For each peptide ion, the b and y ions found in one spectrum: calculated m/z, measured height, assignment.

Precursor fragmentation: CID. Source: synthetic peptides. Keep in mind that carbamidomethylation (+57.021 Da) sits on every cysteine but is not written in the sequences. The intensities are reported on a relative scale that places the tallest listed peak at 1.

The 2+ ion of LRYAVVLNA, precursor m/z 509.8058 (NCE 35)
204.098 : 0.196 "y2"
270.192 : 0.026 "b2"
317.182 : 0.217 "y3"
351.719 : 0.013 "b6++"
408.261 : 0.154 "b7++"
416.250 : 0.242 "y4"
433.256 : 0.012 "b3"
453.264 : 0.003 "y8++"
465.282 : 1.000 "b8++"
504.293 : 0.019 "b4"
515.319 : 0.001 "y5"
586.356 : 0.002 "y6"
603.361 : 0.300 "b5"
702.430 : 0.474 "b6"
749.419 : 0.025 "y7"
815.514 : 0.501 "b7"
905.520 : 0.001 "y8"
929.557 : 0.007 "b8"

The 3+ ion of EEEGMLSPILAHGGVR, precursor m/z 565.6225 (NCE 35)
175.119 : 0.005 "y1"
259.092 : 0.017 "b2"
263.148 : 0.005 "y5++"
274.187 : 0.003 "y2"
298.667 : 0.011 "y6++"
331.209 : 0.007 "y3"
355.209 : 0.018 "y7++"
388.135 : 0.044 "b3"
388.230 : 0.044 "y4"
411.751 : 0.019 "y8++"
445.157 : 0.004 "b4"
460.277 : 1.000 "y9++"
503.793 : 0.762 "y10++"
525.289 : 0.054 "y5"
560.335 : 0.053 "y11++"
576.197 : 0.005 "b5"
596.326 : 0.059 "y6"
625.856 : 0.164 "y12++"
654.319 : 0.321 "b12++"
654.366 : 0.321 "y13++"
682.829 : 0.090 "b13++"
689.281 : 0.012 "b6"
709.410 : 0.058 "y7"
711.340 : 0.002 "b14++"
718.888 : 0.206 "y14++"
776.313 : 0.004 "b7"
783.409 : 0.004 "y15++"
822.494 : 0.009 "y8"
919.547 : 0.026 "y9"
986.450 : 0.002 "b9"
1006.579 : 0.001 "y10"
1099.534 : 0.001 "b10"

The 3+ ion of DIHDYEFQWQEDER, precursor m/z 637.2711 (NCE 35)
229.118 : 0.006 "b2"
241.106 : 0.009 "b4++"
274.619 : 0.013 "y4++"
304.162 : 0.125 "y2"
322.637 : 0.004 "b5++"
338.648 : 0.078 "y5++"
366.177 : 0.021 "b3"
387.159 : 0.023 "b6++"
419.188 : 0.232 "y3"
431.688 : 0.469 "y6++"
460.693 : 0.198 "b7++"
481.204 : 0.004 "b4"
495.717 : 0.208 "y7++"
524.722 : 0.917 "b8++"
548.231 : 0.901 "y4"
569.252 : 0.132 "y8++"
617.762 : 1.000 "b9++"
644.267 : 0.037 "b5"
676.290 : 0.766 "y5"
681.791 : 0.634 "b10++"
715.305 : 0.021 "y10++"
746.312 : 0.203 "b11++"
772.818 : 0.012 "y11++"
773.310 : 0.307 "b6"
803.826 : 0.118 "b12++"
841.348 : 0.040 "y12++"
862.369 : 0.838 "y6"
868.347 : 0.110 "b13++"
920.378 : 0.236 "b7"
990.428 : 0.049 "y7"
1048.437 : 0.680 "b8"
1234.516 : 0.084 "b9"
1362.575 : 0.005 "b10"

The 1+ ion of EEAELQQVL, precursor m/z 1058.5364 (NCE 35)
330.130 : 0.008 "b3"
359.229 : 0.002 "y3"
459.172 : 0.009 "b4"
487.287 : 0.030 "y4"
572.256 : 0.030 "b5"
600.372 : 0.022 "y5"
700.315 : 0.098 "b6"
729.414 : 0.014 "y6"
800.451 : 0.031 "y7"
828.373 : 0.202 "b7"
927.442 : 1.000 "b8"
929.494 : 0.001 "y8"

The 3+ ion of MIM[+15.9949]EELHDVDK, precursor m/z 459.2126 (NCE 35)
131.574 : 0.001 "y2++"
147.113 : 0.023 "y1"
181.108 : 0.004 "y3++"
238.621 : 0.001 "y4++"
245.132 : 0.112 "b2"
262.140 : 0.022 "y2"
307.151 : 0.030 "y5++"
361.208 : 0.034 "y3"
363.693 : 0.133 "y6++"
392.167 : 0.039 "b3"
428.214 : 0.019 "y7++"
450.701 : 0.100 "b7++"
476.235 : 0.043 "y4"
508.215 : 0.013 "b8++"
521.210 : 0.010 "b4"
557.749 : 0.045 "b9++"
566.253 : 1.000 "y9++"
613.294 : 0.042 "y5"
615.263 : 0.094 "b10++"
622.795 : 0.688 "y10++"
650.252 : 0.032 "b5"
726.378 : 0.016 "y6"
763.336 : 0.006 "b6"
855.421 : 0.014 "y7"
900.395 : 0.001 "b7"
984.463 : 0.013 "y8"
1015.422 : 0.001 "b8"
1114.491 : 0.001 "b9"
1131.499 : 0.001 "y9"

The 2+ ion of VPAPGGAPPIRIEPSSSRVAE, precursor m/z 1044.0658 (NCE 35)
318.166 : 0.001 "y3"
365.218 : 0.001 "b4"
422.240 : 0.023 "b5"
474.267 : 0.007 "y4"
479.261 : 0.014 "b6"
507.298 : 0.001 "b11++"
550.298 : 0.063 "b7"
561.299 : 0.026 "y5"
628.362 : 0.009 "b13++"
647.351 : 0.014 "b8"
648.331 : 0.044 "y6"
672.367 : 0.007 "y12++"
720.894 : 0.018 "y13++"
735.363 : 0.025 "y7"
744.404 : 0.024 "b9"
769.420 : 0.255 "y14++"
804.939 : 0.111 "y15++"
807.436 : 0.012 "b17++"
832.416 : 1.000 "y8"
833.450 : 0.245 "y16++"
857.488 : 0.027 "b10"
861.960 : 0.066 "y17++"
885.487 : 0.383 "b18++"
910.487 : 0.556 "y18++"
935.021 : 0.183 "b19++"
946.005 : 0.612 "y19++"
961.458 : 0.216 "y9"
970.539 : 0.486 "b20++"
994.532 : 0.165 "y20++"
1013.589 : 0.268 "b11"
1074.543 : 0.076 "y10"
1126.673 : 0.053 "b12"
1230.644 : 0.015 "y11"
1255.716 : 0.977 "b13"
1343.728 : 0.003 "y12"
1352.769 : 0.016 "b14"
1439.801 : 0.025 "b15"
1440.781 : 0.022 "y13"
1526.833 : 0.022 "b16"
1537.833 : 0.045 "y14"
1613.865 : 0.009 "b17"
1665.892 : 0.004 "y16"
1722.913 : 0.006 "y17"
1769.966 : 0.003 "b18"
1819.966 : 0.015 "y18"
1869.034 : 0.001 "b19"
1891.003 : 0.005 "y19"

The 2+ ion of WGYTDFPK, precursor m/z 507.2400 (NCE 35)
147.113 : 0.036 "y1"
244.108 : 1.000 "b2"
244.166 : 1.000 "y2"
385.690 : 0.023 "y6++"
391.234 : 0.599 "y3"
407.171 : 0.156 "b3"
414.200 : 0.003 "y7++"
607.309 : 0.596 "y5"
623.246 : 0.248 "b5"
770.314 : 0.538 "b6"
770.372 : 0.538 "y6"
827.393 : 0.441 "y7"
867.367 : 0.031 "b7"

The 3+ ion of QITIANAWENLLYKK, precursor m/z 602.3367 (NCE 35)
242.150 : 0.016 "b2"
275.208 : 0.012 "y2"
276.181 : 0.003 "y4++"
332.723 : 0.002 "y5++"
343.198 : 0.004 "b3"
389.745 : 0.022 "y6++"
438.271 : 0.054 "y3"
454.266 : 0.015 "y7++"
456.282 : 0.004 "b4"
527.319 : 0.004 "b5"
547.306 : 0.057 "y8++"
551.355 : 0.041 "y4"
582.824 : 0.049 "y9++"
639.846 : 0.080 "y10++"
641.362 : 0.012 "b6"
664.439 : 0.018 "y5"
675.364 : 1.000 "y11++"
712.399 : 0.003 "b7"
731.906 : 0.213 "y12++"
778.482 : 0.051 "y6"
782.430 : 0.723 "y13++"
829.949 : 0.030 "b14++"
838.972 : 0.016 "y14++"
898.478 : 0.001 "b8"
907.525 : 0.057 "y7"
1027.521 : 0.001 "b9"
1093.604 : 0.021 "y8"
1141.564 : 0.001 "b10"
1164.641 : 0.003 "y9"
1254.648 : 0.001 "b11"
1278.684 : 0.001 "y10"
1349.721 : 0.011 "y11"
1367.732 : 0.001 "b12"
1530.795 : 0.001 "b13"

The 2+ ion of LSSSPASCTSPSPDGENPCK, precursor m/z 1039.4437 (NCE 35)
307.143 : 0.009 "y2"
375.187 : 0.009 "b4"
404.196 : 0.173 "y3"
518.239 : 0.130 "y4"
543.277 : 0.024 "b6"
594.253 : 0.027 "y11++"
630.309 : 0.030 "b7"
647.282 : 0.046 "y5"
704.303 : 0.427 "y6"
768.309 : 0.019 "y14++"
790.340 : 0.037 "b8"
819.330 : 0.130 "y7"
852.354 : 1.000 "y16++"
891.388 : 0.066 "b9"
895.870 : 0.243 "y17++"
916.383 : 0.641 "y8"
939.386 : 0.194 "y18++"
978.420 : 0.133 "b10"
982.902 : 0.024 "y19++"
1003.415 : 0.076 "y9"
1075.472 : 0.017 "b11"
1100.468 : 0.980 "y10"
1162.505 : 0.232 "b12"
1187.500 : 0.413 "y11"
1259.557 : 0.025 "b13"
1288.547 : 0.208 "y12"
1374.584 : 0.195 "b14"
1431.606 : 0.032 "b15"
1448.578 : 0.143 "y13"
1535.610 : 0.141 "y14"
1560.648 : 0.071 "b16"
1606.647 : 0.037 "y15"
1674.691 : 0.117 "b17"
1703.700 : 0.088 "y16"
1771.744 : 0.007 "b18"
1790.732 : 0.002 "y17"
1931.775 : 0.027 "b19"

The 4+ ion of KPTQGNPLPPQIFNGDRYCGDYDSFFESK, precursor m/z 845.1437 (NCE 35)
313.666 : 0.002 "b6++"
327.203 : 0.012 "b3"
329.166 : 0.009 "y5++"
362.193 : 0.077 "b7++"
363.187 : 0.009 "y3"
418.735 : 0.025 "b8++"
430.195 : 0.006 "y7++"
455.261 : 0.008 "b4"
467.261 : 0.030 "b9++"
510.256 : 0.019 "y4"
512.283 : 0.015 "b5"
515.788 : 0.014 "b10++"
558.568 : 0.010 "y13+++"
579.817 : 0.026 "b11++"
596.911 : 0.015 "y14+++"
620.995 : 0.008 "b17+++"
626.326 : 0.102 "b6"
636.359 : 0.027 "b12++"
657.324 : 0.041 "y5"
675.350 : 0.013 "b18+++"
702.955 : 0.018 "y17+++"
709.893 : 0.032 "b13++"
723.378 : 0.019 "b7"
728.693 : 0.025 "b19+++"
744.356 : 0.060 "y6"
747.701 : 0.014 "b20+++"
766.915 : 0.044 "b14++"
783.336 : 0.035 "y19+++"
795.425 : 0.007 "b15++"
815.687 : 0.053 "y20+++"
836.462 : 0.576 "b8"
837.349 : 0.202 "y13++"
852.939 : 0.004 "b16++"
859.383 : 0.033 "y7"
878.740 : 0.017 "b23+++"
894.862 : 0.009 "y14++"
923.373 : 0.031 "y15++"
933.515 : 0.028 "b9"
956.097 : 0.018 "y24+++"
956.773 : 0.015 "b25+++"
980.394 : 0.083 "y16++"
1005.796 : 0.017 "b26+++"
1012.521 : 0.034 "b18++"
1022.447 : 0.057 "y8"
1030.568 : 0.012 "b10"
1048.810 : 0.014 "b27+++"
1051.473 : 0.022 "y27+++"
1053.929 : 0.190 "y17++"
1077.821 : 0.012 "b28+++"
1083.824 : 0.002 "y28+++"
1092.536 : 0.009 "b19++"
1110.471 : 0.089 "y18++"
1158.627 : 0.017 "b11"
1194.495 : 0.042 "y10"
1223.026 : 0.305 "y20++"
1271.553 : 1.000 "y21++"
1271.711 : 1.000 "b12"
1328.095 : 0.003 "y22++"
1354.526 : 0.012 "y11"
1361.122 : 0.001 "b24++"
1526.182 : 0.001 "y26++"
1673.690 : 0.002 "y13"
1788.717 : 0.003 "y14"

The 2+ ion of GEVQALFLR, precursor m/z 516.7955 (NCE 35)
175.119 : 0.079 "y1"
187.071 : 0.133 "b2"
274.681 : 0.002 "y4++"
286.140 : 0.250 "b3"
288.203 : 0.302 "y2"
374.229 : 0.084 "y6++"
414.198 : 0.159 "b4"
423.763 : 0.767 "y7++"
435.271 : 1.000 "y3"
485.235 : 0.302 "b5"
488.285 : 0.014 "y8++"
548.355 : 0.500 "y4"
598.320 : 0.704 "b6"
619.393 : 0.593 "y5"
745.388 : 0.270 "b7"
747.451 : 0.589 "y6"
846.520 : 0.197 "y7"
858.472 : 0.231 "b8"

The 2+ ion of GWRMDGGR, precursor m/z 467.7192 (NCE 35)
175.119 : 0.096 "y1"
232.140 : 0.013 "y2"
244.108 : 0.126 "b2"
266.128 : 0.012 "b4++"
268.118 : 0.008 "y5++"
289.162 : 1.000 "y3"
346.169 : 0.045 "y6++"
352.153 : 0.002 "b6++"
380.663 : 0.007 "b7++"
400.209 : 0.090 "b3"
404.189 : 0.107 "y4"
439.208 : 0.023 "y7++"
531.250 : 0.040 "b4"
535.229 : 0.171 "y5"
646.277 : 0.994 "b5"
691.330 : 0.051 "y6"
703.298 : 0.028 "b6"
760.320 : 0.117 "b7"
877.410 : 0.002 "y7"

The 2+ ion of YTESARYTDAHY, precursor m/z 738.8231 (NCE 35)
265.118 : 0.011 "b2"
319.140 : 0.132 "y2"
390.177 : 0.275 "y3"
394.161 : 0.003 "b3"
436.201 : 0.001 "b7++"
463.212 : 0.007 "y7++"
481.193 : 0.003 "b4"
498.730 : 0.007 "y8++"
505.204 : 0.030 "y4"
542.246 : 0.067 "y9++"
544.238 : 0.010 "b9++"
579.757 : 0.015 "b10++"
606.252 : 0.021 "y5"
606.768 : 0.073 "y10++"
648.286 : 1.000 "b11++"
657.291 : 0.472 "y11++"
708.331 : 0.055 "b6"
769.315 : 0.024 "y6"
871.394 : 0.022 "b7"
925.416 : 0.036 "y7"
972.442 : 0.046 "b8"
996.453 : 0.026 "y8"
1083.485 : 0.053 "y9"
1087.469 : 0.843 "b9"
1158.506 : 0.543 "b10"
1212.528 : 0.031 "y10"
1295.565 : 0.012 "b11"
1313.576 : 0.005 "y11"

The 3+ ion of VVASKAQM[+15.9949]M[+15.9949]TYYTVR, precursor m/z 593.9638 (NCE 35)
175.119 : 0.002 "y1"
188.121 : 0.001 "y3++"
199.144 : 0.075 "b2"
243.158 : 0.006 "b5++"
270.181 : 0.013 "b3"
274.187 : 0.005 "y2"
351.184 : 0.003 "y5++"
357.213 : 0.009 "b4"
375.235 : 0.029 "y3"
416.223 : 0.006 "b8++"
475.226 : 0.007 "y7++"
485.308 : 0.010 "b5"
489.741 : 0.014 "b9++"
538.298 : 0.299 "y4"
540.265 : 0.092 "b10++"
548.744 : 0.025 "y8++"
556.345 : 0.045 "b6"
612.773 : 0.155 "y9++"
621.797 : 0.246 "b11++"
648.292 : 0.014 "y10++"
684.404 : 0.012 "b7"
701.362 : 0.036 "y5"
703.328 : 0.038 "b12++"
712.339 : 0.020 "y11++"
753.852 : 0.035 "b13++"
755.855 : 0.105 "y12++"
791.374 : 1.000 "y13++"
802.409 : 0.018 "y6"
803.386 : 0.030 "b14++"
831.439 : 0.015 "b8"
840.908 : 0.071 "y14++"
949.445 : 0.004 "y7"
978.475 : 0.001 "b9"
1079.522 : 0.005 "b10"
1096.480 : 0.001 "y8"
1295.576 : 0.001 "y10"